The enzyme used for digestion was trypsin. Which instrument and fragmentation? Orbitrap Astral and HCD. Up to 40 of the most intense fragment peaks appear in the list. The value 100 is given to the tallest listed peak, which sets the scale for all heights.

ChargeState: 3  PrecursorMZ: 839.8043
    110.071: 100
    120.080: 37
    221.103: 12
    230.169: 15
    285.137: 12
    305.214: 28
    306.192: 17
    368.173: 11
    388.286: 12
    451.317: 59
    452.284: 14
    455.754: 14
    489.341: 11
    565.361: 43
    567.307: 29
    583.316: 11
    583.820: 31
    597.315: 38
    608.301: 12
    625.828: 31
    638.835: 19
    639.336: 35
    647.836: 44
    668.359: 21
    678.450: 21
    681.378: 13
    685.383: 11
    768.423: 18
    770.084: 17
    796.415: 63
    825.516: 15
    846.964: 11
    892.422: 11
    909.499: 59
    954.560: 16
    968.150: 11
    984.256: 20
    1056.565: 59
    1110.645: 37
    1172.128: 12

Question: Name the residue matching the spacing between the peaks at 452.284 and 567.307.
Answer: The separation is 115.023, consistent with aspartate (D) at residue mass 115.027.

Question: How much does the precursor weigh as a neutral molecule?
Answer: M = (m/z − 1.00728) × 3 = 2516.391 Da.

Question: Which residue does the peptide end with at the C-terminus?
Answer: Lysine, symbol K.

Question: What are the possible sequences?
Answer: [TMTpro]-FDTQLFHTIGVEFLNK[TMTpro]
Est. probability: 99%

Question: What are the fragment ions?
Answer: 451.317 (y1); 565.361 (y2); 678.450 (y3); 825.516 (y4); 954.560 (y5); 1110.645 (y7); 452.284 (b1); 567.307 (b2); 668.359 (b3); 796.415 (b4); 909.499 (b5); 1056.565 (b6); 597.315 (b7(2+)); 647.836 (b8(2+)); 638.835 (b8-H2O(2+)); 639.336 (b8-NH3(2+)); 768.423 (a4); 285.137 (int FH); 110.071 (imm. H); 120.080 (imm. F); 305.214 (cleaved tag)

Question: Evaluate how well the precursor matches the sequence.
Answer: The m/z calculates to 839.8048, so the error is -0.5 ppm.

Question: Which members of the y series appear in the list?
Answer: y1, y2, y3, y4, y5 and y7.